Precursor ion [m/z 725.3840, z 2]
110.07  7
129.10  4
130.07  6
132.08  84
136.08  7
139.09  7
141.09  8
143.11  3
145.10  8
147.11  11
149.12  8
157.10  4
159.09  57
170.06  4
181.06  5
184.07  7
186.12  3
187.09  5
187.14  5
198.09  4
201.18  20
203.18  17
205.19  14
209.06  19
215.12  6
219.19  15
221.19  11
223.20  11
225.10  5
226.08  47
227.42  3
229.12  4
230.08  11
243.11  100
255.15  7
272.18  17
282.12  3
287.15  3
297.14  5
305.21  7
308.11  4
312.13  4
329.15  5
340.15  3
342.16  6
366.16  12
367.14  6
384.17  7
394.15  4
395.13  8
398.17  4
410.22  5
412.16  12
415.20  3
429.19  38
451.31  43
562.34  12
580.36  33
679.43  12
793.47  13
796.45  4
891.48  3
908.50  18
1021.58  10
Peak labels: 159.09 imm W, 215.12 a_2, 225.10 b_2-18, 226.08 b_2-17, 230.08 int(DN), 243.11 b_2, 305.21 whole tag, 329.15 int(DNV), 412.16 b_3-17, 429.19 b_3, 451.31 y_1, 562.34 y_2-18, 580.36 y_2, 679.43 y_3, 793.47 y_4, 891.48 y_5-17, 908.50 y_5, 1021.58 y_6
Candidate peptides:
- NQWIDNVEK[iTRAQ8plex] - firm, 99%
Mods: an iTRAQ 8-plex tag on K9 | Molecular formula: C57[13C]7H100N17[15N]O20 | Theoretical neutral mass: 1448.7566 Da | Backbone bonds with an ion: 7 of 8 | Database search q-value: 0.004 | Order taken from the database: N1-Q2

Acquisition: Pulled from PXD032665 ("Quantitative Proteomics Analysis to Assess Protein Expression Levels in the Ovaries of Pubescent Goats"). organism=Capra hircus. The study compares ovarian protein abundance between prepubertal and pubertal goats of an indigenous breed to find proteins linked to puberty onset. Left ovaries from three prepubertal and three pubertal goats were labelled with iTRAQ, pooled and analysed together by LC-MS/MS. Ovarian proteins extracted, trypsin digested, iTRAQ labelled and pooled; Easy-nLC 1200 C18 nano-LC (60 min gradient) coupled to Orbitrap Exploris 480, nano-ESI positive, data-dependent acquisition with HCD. Experimental condition: strain: Anhui white goat; material: ovary; itraq mix: prepubertal and pubertal ovaries. Peptides were produced with trypsin as the protease.